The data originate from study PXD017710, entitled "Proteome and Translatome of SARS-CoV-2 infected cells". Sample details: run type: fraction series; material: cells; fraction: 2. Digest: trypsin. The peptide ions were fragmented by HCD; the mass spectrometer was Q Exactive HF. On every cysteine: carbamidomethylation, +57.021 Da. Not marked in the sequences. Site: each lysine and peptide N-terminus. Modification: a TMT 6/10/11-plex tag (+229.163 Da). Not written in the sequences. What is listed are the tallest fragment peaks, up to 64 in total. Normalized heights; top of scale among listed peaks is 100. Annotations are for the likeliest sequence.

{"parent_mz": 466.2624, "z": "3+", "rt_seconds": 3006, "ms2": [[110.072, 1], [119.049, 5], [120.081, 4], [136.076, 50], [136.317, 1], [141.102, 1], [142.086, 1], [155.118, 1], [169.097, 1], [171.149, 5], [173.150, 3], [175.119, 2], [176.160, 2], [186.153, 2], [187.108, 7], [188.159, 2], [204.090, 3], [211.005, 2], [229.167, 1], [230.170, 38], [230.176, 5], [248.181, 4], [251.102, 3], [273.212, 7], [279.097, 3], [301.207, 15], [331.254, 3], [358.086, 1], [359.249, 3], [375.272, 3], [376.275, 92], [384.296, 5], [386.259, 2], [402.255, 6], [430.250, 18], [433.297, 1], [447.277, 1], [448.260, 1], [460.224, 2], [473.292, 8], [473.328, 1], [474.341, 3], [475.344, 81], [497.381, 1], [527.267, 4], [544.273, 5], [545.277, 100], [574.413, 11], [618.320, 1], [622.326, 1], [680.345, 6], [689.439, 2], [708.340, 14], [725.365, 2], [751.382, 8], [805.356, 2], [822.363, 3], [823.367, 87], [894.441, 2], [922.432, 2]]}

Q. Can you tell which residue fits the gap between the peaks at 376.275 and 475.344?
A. Here the gap is 99.069, a match for valine (V) with its residue mass of 99.068.

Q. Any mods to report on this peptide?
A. No reportable modification.

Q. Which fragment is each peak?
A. 545.277 b3; 376.275 y1; 823.367 b5; 475.344 y2; 136.076 Imm-Y; 230.170 cleaved tag; 430.250 b2; 301.207 b1; 708.340 b4; 574.413 y3; 273.212 a1; 402.255 a2; 680.345 a4; 527.267 b3-H2O; 279.097 int(DY); 359.249 y1-NH3; 251.102 int(DY-CO); 689.439 y4; 922.432 b6; 805.356 b5-H2O; 894.441 a6

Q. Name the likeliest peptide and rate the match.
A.
#1 AEDYDVVK, 99%